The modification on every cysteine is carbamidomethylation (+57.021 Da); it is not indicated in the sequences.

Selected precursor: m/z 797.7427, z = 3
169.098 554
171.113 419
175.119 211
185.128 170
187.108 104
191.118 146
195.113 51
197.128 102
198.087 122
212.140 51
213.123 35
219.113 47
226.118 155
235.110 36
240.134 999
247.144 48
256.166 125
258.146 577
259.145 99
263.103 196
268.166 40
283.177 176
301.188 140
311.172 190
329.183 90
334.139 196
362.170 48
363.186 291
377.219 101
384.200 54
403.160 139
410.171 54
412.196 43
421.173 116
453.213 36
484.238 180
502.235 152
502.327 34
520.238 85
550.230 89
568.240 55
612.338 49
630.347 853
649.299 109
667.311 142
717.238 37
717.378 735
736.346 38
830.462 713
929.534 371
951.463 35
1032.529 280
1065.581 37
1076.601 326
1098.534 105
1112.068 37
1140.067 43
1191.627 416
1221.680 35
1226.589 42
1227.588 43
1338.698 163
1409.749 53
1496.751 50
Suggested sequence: IGSAPAGWSVEDREFTWLLTR
Match confidence: 0.90
Calculated monoisotopic mass: 2390.2019 Da
Precursor mass error: +1.8 ppm
Share of listed intensity explained: 28%
Cleavages seen: 6 of 20
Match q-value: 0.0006
Neutral mass: 2390.206 Da
Ion assignments: 240.134 [b3-H2O] | 258.146 [b3] | 171.113 [b2] | 175.119 [y1] | 311.172 [b4-H2O] | 226.118 [int. PAG] | 502.235 [int. WSVE] | 301.188 [a4] | 259.145 [y2-NH3] | 329.183 [b4] | 412.196 [int. PAGW] | 1065.581 [y8] | 1221.680 [y9]
Apparently also in the isolation window: VSAFDFVLSPGITDK (2+, m/z 798.42): 187.108 [b2] | 363.186 [y3] | 520.238 [b5] | 630.347 [y6] | 667.311 [b6] | 717.378 [y7] | 830.462 [y8] | 929.534 [y9] | 1076.601 [y10] | 1191.627 [y11] | 1338.698 [y12]

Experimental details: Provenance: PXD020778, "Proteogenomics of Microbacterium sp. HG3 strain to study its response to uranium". Sampled organism(s): Microbacterium sp. The proteins had been digested by trypsin. Mass spectrometer used: Q Exactive HF.